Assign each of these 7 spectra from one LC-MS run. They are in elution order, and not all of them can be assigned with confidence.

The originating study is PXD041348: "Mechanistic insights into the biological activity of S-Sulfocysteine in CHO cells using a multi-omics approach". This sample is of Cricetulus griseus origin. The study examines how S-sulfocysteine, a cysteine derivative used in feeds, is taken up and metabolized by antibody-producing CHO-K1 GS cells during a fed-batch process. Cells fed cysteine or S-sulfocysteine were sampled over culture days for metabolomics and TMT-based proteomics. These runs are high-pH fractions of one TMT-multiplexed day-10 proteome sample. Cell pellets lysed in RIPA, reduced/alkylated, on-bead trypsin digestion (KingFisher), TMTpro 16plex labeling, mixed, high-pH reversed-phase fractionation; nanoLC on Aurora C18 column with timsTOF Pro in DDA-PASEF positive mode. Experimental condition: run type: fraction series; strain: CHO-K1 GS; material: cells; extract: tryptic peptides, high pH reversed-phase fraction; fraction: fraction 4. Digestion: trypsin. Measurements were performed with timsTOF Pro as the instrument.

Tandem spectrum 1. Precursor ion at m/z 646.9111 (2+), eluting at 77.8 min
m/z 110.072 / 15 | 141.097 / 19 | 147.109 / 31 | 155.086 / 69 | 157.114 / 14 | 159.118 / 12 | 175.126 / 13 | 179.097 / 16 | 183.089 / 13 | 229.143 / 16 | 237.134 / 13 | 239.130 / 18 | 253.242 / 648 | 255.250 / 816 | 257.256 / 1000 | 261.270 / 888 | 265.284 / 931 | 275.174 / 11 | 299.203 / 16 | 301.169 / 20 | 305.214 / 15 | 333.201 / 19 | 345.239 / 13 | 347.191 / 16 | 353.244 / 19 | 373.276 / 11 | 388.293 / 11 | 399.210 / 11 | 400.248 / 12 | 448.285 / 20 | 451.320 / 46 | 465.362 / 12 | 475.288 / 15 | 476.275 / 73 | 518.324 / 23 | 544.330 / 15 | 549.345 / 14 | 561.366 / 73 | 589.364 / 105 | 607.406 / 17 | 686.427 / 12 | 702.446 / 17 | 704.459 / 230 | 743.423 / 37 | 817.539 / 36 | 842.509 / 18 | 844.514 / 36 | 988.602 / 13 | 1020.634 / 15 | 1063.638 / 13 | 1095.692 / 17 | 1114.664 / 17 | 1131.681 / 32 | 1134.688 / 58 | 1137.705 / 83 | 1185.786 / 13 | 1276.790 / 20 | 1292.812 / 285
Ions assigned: 451.32: y1+; 607.41: y3+; 704.46: y4+; 817.54: y5+; 476.28: b2+; 589.36: b3+; 686.43: b4+; 743.42: b5+; 842.51: b6+; 448.29: a2+; 561.37: a3+; 1292.81: precursor+; 305.21: tag ion
Best match: (+304.21)-GNLPGVK(+304.21)
Estimated confidence: highly likely, 90%
Calculated mass: 1291.8109 Da
Matched intensity: 16%
Bond coverage: 5 of 6
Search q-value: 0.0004

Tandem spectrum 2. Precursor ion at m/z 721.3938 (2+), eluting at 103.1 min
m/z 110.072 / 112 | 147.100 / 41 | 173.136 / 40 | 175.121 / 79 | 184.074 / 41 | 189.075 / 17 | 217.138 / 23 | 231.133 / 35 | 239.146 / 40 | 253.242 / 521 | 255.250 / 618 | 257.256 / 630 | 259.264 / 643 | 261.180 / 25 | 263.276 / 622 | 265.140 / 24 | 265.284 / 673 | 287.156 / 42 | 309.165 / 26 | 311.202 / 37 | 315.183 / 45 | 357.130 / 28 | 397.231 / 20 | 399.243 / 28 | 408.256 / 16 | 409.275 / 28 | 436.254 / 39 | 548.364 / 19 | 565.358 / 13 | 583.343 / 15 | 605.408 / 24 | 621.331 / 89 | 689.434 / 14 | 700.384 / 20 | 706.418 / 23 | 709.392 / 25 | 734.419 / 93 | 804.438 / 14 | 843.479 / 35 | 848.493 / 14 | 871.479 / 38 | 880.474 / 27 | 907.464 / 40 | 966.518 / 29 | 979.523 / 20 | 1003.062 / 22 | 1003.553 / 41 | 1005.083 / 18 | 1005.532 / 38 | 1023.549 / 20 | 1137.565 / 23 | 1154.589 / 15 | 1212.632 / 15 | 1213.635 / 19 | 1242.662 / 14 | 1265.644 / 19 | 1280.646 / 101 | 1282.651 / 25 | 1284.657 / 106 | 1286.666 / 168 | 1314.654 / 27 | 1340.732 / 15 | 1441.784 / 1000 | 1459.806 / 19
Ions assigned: 175.12: y1+; 907.46: y9+; 436.25: b1+; 709.39: b4+; 966.52: b7+; 1023.55: b8+; 1154.59: b9+; 1005.53: b8-H2O+; 408.26: a1+; 1441.78: precursor+
Best match: (+304.21)-MVSSLGSGMIR
Estimated confidence: highly likely, 90%
Calculated mass: 1440.7753 Da
Matched intensity: 19%
Bond coverage: 7 of 10
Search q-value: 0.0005

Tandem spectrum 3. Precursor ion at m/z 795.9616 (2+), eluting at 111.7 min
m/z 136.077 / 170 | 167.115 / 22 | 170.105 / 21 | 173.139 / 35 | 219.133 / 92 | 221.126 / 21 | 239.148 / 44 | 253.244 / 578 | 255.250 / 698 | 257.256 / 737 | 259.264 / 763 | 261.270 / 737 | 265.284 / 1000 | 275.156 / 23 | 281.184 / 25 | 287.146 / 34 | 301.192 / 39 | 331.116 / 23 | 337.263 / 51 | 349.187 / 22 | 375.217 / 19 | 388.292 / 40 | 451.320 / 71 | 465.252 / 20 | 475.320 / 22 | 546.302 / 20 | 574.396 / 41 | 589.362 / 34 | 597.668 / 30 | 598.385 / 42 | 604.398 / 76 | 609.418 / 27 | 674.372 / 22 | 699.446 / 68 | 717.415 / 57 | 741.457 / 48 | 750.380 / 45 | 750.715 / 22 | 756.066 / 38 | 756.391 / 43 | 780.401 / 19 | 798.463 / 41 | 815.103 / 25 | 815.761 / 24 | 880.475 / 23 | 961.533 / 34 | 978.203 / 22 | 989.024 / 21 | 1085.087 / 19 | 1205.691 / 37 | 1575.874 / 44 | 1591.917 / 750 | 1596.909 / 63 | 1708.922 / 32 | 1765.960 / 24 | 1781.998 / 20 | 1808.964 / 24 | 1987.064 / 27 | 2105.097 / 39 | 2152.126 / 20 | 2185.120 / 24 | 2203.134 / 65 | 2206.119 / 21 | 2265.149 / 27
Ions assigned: 451.32: y1+; 598.39: y2+; 699.45: y3+; 465.25: b1+
Best match: (+304.21)-C(+57.02)NSLLTFK(+304.21)
Estimated confidence: highly likely, 90%
Calculated mass: 1589.9096 Da
Matched intensity: 3%
Bond coverage: 4 of 7
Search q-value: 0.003

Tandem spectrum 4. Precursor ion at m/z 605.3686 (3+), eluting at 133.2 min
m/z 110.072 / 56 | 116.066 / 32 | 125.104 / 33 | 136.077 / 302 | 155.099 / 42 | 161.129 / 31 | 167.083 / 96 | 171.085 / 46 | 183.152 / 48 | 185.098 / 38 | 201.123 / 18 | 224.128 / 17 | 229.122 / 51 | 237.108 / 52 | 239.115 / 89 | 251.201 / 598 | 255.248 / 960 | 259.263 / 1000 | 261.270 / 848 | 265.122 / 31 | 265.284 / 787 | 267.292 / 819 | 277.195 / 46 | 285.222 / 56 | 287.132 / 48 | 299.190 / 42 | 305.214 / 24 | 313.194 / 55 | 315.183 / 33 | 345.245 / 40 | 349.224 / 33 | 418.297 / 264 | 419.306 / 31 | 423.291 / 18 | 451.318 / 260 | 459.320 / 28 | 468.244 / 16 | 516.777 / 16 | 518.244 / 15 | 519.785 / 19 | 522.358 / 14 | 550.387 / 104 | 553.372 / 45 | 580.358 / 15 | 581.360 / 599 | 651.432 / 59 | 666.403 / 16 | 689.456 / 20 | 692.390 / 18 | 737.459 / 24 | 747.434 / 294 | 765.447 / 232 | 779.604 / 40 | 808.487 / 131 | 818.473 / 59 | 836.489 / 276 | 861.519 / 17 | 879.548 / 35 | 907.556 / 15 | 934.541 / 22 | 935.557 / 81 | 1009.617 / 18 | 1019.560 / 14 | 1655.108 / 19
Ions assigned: 451.32: y1+; 550.39: y2+; 651.43: y3+; 879.55: y5+; 418.30: b1+; 581.36: b2+; 765.45: b4+; 836.49: b5+; 935.56: b6+; 747.43: b4-H2O+; 818.47: b5-H2O+; 553.37: a2+; 808.49: a5+; 907.56: a6+; 136.08: imm(Y); 305.21: tag ion
Best match: (+304.21)-LYPSAVLDTVK(+304.21)
Estimated confidence: almost certain, 99%
Calculated mass: 1813.0846 Da
Matched intensity: 30%
Bond coverage: 8 of 10
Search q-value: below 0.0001
Protein match: Leucine-rich PPR motif-containing protein, mitochondrial (Lrpprc, G3GV47)
Protein positions: 739-749

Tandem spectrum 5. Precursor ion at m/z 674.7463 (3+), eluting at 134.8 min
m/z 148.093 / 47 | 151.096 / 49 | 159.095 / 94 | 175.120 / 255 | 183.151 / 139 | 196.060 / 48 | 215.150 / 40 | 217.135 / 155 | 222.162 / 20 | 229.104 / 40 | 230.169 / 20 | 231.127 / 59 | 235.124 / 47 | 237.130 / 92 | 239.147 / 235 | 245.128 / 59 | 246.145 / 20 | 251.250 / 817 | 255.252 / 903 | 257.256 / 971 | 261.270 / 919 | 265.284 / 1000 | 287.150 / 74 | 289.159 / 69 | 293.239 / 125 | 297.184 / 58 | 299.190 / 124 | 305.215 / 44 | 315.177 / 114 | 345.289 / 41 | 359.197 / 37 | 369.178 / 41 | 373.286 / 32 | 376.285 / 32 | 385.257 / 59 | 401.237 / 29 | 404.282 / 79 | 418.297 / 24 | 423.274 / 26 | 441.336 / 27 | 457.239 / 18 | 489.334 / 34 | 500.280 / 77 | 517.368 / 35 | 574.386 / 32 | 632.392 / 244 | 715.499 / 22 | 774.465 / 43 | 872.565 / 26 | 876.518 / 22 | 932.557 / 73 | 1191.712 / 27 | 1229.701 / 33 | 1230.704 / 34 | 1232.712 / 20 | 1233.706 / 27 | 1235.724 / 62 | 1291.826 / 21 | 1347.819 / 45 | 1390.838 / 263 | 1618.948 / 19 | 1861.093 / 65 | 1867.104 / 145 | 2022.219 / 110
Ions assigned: 175.12: y1+; 500.28: y4+; 1390.84: y9+; 1618.95: y11+; 404.28: b1+; 517.37: b2+; 632.39: b3+; 876.52: b5+; 376.29: a1+; 2022.22: precursor+; 305.22: tag ion
Best match: (+304.21)-VLDPFTIK(+304.21)PLDR
Estimated confidence: highly likely, 90%
Calculated mass: 2021.2170 Da
Matched intensity: 14%
Bond coverage: 6 of 11
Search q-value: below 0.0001
Protein match: Transketolase (Tkt, G3GUU5)
Protein positions: 531-542

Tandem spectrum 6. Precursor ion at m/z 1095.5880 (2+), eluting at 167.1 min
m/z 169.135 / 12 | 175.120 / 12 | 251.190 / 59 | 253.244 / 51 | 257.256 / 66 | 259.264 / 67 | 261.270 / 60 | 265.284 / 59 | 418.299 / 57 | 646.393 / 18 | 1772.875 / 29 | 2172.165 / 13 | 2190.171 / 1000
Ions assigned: 175.12: y1+; 1772.88: y15+; 418.30: b1+; 646.39: b3+; 2190.17: precursor+
Best match: (+304.21)-IPMPVNFNEPLSMLQR
Estimated confidence: about even, 60%
Lower-ranked matches: something else [about even, 40%]

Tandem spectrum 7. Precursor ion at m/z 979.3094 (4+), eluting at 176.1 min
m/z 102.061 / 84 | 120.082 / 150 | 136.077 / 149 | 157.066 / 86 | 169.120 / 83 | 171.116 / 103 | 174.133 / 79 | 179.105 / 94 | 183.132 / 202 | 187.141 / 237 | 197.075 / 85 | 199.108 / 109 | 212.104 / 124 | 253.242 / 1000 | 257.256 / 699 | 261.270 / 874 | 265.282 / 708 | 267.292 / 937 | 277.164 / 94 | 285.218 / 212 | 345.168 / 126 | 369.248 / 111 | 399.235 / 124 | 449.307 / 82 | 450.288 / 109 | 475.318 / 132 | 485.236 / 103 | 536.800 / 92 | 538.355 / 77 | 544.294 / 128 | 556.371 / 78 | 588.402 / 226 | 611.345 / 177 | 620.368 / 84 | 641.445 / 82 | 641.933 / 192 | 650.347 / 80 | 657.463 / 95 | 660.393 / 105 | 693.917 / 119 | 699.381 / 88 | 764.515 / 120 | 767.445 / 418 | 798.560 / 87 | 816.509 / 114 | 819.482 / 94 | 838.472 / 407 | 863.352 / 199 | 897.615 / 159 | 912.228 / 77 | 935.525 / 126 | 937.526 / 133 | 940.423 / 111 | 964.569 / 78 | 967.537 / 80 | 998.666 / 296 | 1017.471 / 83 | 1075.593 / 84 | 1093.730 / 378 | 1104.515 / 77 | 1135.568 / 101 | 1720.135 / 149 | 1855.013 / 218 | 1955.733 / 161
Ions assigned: 611.35: y2+; 767.45: y4+; 838.47: y5+; 475.32: b2+; 588.40: b3+; 897.62: b6+; 998.67: b7+; 1093.73: b8-H2O+; 120.08: imm(F)
Best match: (+304.21)-GLLPLVTILGLPNLPIDFPTSAAC(+57.02)QAVAGVC(+57.02)K(+304.21)
Estimated confidence: about even, 60%
Lower-ranked matches: something else [about even, 40%]